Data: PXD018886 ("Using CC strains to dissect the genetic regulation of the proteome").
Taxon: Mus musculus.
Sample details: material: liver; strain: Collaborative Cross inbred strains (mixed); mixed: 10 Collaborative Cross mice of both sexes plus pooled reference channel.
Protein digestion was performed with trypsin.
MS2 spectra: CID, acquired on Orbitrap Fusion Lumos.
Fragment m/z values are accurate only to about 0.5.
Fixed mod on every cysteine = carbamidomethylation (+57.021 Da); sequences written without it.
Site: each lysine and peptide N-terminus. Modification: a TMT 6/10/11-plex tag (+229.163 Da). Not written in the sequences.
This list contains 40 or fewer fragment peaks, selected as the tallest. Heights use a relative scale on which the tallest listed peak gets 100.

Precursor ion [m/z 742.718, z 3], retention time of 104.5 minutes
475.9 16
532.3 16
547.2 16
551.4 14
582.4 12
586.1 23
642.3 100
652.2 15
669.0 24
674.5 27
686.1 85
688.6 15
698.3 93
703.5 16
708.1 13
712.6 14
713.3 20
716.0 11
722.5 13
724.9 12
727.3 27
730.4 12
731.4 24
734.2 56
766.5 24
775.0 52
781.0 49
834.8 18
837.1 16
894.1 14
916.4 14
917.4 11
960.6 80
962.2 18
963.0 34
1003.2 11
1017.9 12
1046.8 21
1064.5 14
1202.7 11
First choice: EWEELFVNNNYLATVR 90%
Modified residues: only the fixed ones
Elemental formula: C99[13C]4H153N24[15N]O30
Calculated mass: 2225.1320 Da
Share of listed intensity explained: 12%
Bond coverage: 8 of 15
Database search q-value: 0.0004
Peaks accounted for: 674.5 b3; 834.8 b11²⁺; 475.9 y8²⁺; 712.6 y12²⁺; 916.4 b5; 1064.5 y9; 722.5 y6; 582.4 y10²⁺